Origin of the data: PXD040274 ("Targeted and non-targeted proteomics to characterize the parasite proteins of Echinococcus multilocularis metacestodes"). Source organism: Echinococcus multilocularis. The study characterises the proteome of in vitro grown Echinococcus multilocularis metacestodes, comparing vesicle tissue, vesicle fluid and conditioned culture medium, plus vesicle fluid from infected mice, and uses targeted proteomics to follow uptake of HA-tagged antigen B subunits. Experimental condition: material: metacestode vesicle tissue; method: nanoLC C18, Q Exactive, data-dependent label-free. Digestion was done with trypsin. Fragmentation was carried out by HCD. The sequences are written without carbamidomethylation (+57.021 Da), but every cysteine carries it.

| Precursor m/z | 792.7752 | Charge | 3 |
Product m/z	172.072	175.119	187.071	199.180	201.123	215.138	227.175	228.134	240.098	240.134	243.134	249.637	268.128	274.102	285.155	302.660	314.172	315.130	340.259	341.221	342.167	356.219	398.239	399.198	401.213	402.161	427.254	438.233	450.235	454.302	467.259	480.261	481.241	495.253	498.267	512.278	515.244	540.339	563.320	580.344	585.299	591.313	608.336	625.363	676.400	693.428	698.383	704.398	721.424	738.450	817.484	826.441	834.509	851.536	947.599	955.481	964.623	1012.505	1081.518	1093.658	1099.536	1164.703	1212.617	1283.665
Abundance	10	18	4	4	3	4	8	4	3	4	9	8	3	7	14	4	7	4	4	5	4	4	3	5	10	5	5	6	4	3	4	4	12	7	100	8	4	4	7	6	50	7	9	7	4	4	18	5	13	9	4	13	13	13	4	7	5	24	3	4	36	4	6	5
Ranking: {"NGLNLLLLLEAISGEQLSPPER": "confident"}
Error: -0.9 ppm
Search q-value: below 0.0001
Protein match: Alpha actinin sarcomeric (EmuJ_000856100, A0A068Y8Y2)
Species: Echinococcus multilocularis
Precursor neutral mass: 2375.304 Da
Stretches of unproven order: N1-G2, P20-E21
Interpreted peaks: {"498.267": "y(4)", "585.299": "y(5)", "1099.536": "y(10)", "1012.505": "y(9)", "698.383": "y(6)", "175.119": "y(1)", "285.155": "b(3)", "721.424": "b(7)-NH3", "826.441": "y(7)", "851.536": "b(8)", "834.509": "b(8)-NH3", "481.241": "y(4)-NH3", "401.213": "y(3)", "172.072": "b(2)", "243.134": "int. LE", "738.450": "b(7)", "608.336": "b(6)-NH3", "249.637": "y(4)++", "227.175": "int. LL", "512.278": "b(5)", "955.481": "y(8)", "495.253": "b(5)-NH3", "625.363": "b(6)", "314.172": "int. LEA", "274.102": "int. SGE", "1212.617": "y(11)", "427.254": "int. LLEA", "402.161": "int. SGEQ", "399.198": "b(4)", "964.623": "b(9)", "1283.665": "y(12)", "215.138": "int. LE-CO", "1093.658": "b(10)", "187.071": "int. GE", "1164.703": "b(11)", "315.130": "int. GEQ", "947.599": "b(9)-NH3", "199.180": "int. LL-CO", "356.219": "int. LLE", "340.259": "int. LLL", "228.134": "int. LN", "201.123": "int. IS", "454.302": "int. LNLL", "1081.518": "y(10)-H2O", "398.239": "int. GLNL", "268.128": "b(3)-NH3"}